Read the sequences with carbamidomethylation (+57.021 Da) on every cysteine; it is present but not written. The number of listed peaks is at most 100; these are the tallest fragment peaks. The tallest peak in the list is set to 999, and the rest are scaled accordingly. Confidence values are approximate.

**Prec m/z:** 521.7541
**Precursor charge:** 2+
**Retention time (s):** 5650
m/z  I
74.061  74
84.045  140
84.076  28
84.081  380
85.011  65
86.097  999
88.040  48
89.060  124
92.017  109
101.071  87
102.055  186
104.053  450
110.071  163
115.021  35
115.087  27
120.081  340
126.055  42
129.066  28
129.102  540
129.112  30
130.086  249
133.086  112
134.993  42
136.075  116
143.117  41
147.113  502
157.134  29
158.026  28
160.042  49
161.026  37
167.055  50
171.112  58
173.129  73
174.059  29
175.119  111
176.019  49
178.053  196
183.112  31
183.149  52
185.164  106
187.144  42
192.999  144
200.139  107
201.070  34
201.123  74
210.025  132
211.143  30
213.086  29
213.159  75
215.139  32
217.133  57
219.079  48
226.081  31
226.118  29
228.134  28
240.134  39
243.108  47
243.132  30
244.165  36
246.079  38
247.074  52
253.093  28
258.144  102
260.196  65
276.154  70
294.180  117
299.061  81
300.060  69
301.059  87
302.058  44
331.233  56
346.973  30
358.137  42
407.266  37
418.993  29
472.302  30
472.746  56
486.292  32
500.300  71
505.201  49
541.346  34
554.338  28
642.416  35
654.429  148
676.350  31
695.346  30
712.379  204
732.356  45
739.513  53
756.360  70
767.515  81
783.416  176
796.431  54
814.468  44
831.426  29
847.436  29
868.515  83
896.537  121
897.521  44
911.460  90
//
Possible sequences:
1. MDNQFIFK 99%
PTMs: none
Elemental formula: C48H71N11O13S
Monoisotopic mass: 1041.4954 Da
Precursor error: -1.6 ppm
Bond coverage: 6 of 7
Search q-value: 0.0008
Observed mass: 1041.494 Da
Order not shown by the fragments: N3-Q4
Assignments: 84.045 (immonium Q-NH3), 84.081 (immonium K-NH3), 86.097 (immonium L/I), 88.040 (immonium D), 101.071 (immonium Q), 104.053 (immonium M), 120.081 (immonium F), 129.102 (y1-H2O), 130.086 (y1-NH3), 147.113 (y1), 219.079 (a2), 247.074 (b2), 294.180 (y2), 358.137 (int(DNQ)), 407.266 (y3), 505.201 (int(DNQF)), 554.338 (y4), 796.431 (y6), 911.460 (y7)

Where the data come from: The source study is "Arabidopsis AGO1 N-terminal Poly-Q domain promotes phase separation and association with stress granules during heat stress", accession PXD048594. Material from Arabidopsis thaliana was analysed. Sample details: material: seedlings, GFP immunoprecipitate. The proteins underwent trypsin digestion. The peptides were measured on Q Exactive Plus.